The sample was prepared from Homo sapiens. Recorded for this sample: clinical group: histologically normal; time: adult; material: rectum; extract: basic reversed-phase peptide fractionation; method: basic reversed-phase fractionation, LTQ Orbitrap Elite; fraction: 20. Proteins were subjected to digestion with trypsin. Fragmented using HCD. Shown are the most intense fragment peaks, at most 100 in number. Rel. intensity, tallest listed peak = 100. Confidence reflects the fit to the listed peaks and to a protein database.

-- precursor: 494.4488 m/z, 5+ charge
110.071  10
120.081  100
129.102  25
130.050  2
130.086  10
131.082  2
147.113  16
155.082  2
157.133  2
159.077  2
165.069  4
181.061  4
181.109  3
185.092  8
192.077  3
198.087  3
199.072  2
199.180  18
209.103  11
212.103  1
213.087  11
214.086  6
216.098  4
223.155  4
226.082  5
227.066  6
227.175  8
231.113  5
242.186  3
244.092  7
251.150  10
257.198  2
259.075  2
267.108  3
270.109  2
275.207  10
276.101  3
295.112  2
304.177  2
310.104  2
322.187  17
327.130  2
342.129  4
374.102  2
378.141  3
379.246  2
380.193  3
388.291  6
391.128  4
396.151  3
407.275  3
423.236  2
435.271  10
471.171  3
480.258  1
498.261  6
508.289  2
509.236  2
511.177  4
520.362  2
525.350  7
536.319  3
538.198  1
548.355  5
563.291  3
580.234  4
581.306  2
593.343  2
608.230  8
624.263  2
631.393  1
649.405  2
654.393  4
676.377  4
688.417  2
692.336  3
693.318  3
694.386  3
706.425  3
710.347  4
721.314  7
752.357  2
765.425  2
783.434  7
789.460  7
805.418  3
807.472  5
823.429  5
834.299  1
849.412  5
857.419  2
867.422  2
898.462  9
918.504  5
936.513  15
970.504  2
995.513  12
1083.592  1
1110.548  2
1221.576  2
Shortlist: {"ILAHLTGTEFM(ox)QDPDEEHLKK": "99%"}
PTMs: oxidation on M11; Molecular formula: C108H170N28O36S; Calculated mass: 2467.2053 Da; Precursor error: +0.9 ppm; Cleavages seen: 17 of 20; Protein: PDZ and LIM domain protein 7 (PDLIM7, Q9NR12); Species: Homo sapiens; Observed mass: 2467.208 Da; Order not shown by the fragments: A3-H4, M11-Q12
Identified fragments:
110.071 immonium H
120.081 immonium F
129.102 y1-H2O
130.086 y1-NH3
131.082 int. TG-CO
147.113 y1
159.077 int. TG
181.109 int. AH-CO
185.092 int. DP-CO
199.180 a2
209.103 int. AH
213.087 int. DP
216.098 int. QD-CO
223.155 int. HL-CO
227.175 b2
242.186 int. LK
244.092 int. QD
251.150 int. HL
257.198 y2-H2O
267.108 int. EH
275.207 y2
276.101 int. M(ox)Q
295.112 int. FM(ox)
322.187 int. LAH
342.129 int. PDE
378.141 int. EEH-H2O
379.246 int. HLK
380.193 int. EHL
388.291 y3
391.128 int. M(ox)QD
396.151 int. EEH
407.275 a4
423.236 int. AHLT
435.271 b4
471.171 int. PDEE
498.261 y8++
508.289 int. EHLK
509.236 int. EEHL
511.177 int. DEEH
520.362 a5
525.350 y4
538.198 int. FM(ox)QD
548.355 b5
608.230 int. PDEEH
631.393 b6-H2O
649.405 b6
654.393 y5
688.417 b7-H2O
693.318 y11++
706.425 b7
721.314 int. PDEEHL
765.425 y6-H2O
783.434 y6
789.460 b8-H2O
807.472 b8
898.462 y7
918.504 b9-H2O
936.513 b9
995.513 y8
1083.592 b10
1110.548 y9
1221.576 y10-NH3